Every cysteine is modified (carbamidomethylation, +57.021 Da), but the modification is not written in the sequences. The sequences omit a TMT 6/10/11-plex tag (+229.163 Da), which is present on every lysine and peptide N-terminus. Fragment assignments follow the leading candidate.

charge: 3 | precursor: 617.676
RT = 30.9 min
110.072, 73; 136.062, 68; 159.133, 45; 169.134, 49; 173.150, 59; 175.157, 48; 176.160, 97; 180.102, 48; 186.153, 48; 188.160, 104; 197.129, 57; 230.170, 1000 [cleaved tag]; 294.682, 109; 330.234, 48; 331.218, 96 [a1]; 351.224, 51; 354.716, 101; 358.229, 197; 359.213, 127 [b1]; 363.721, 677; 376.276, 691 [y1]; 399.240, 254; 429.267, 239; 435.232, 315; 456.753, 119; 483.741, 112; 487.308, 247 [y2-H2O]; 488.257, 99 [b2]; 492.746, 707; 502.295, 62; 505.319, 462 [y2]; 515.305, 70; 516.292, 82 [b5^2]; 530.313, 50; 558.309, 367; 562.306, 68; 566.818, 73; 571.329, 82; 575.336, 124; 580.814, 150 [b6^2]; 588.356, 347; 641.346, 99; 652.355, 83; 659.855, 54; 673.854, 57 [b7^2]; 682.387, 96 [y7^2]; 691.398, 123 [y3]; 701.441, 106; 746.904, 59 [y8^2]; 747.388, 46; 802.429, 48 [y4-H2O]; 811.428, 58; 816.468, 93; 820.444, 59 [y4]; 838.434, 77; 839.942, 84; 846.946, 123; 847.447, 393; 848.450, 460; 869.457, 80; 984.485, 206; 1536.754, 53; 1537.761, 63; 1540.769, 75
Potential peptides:
- EEGKEEWEK, probability 0.99
Elemental formula: C74[13C]12H134N15[15N]3O26 | Calculated mass: 1850.0030 Da | Matched intensity: 33% | Backbone bonds with an ion: 6 of 8 | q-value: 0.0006 | Protein: Titin (Ttn, A2ASS6) | Species: Mus musculus | Measured neutral mass: 1850.006 Da | Order not fixed by the main ion series: G3-E5

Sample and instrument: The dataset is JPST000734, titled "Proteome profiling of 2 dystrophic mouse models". This sample is of Mus musculus origin. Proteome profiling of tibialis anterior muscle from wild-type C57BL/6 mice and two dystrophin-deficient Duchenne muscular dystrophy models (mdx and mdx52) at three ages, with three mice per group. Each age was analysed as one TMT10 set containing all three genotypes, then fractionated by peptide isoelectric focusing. Recorded for this sample: strain: C57BL/6 background; material: tibialis anterior muscle; health: mixed: healthy and Duchenne muscular dystrophy models; time: 16 weeks of age; multiplexed genotypes: wild type, mdx, mdx52 (3 mice each); fraction: IEF fraction 39. The digesting enzyme was trypsin. Note that the data were acquired on Q Exactive with HCD fragmentation.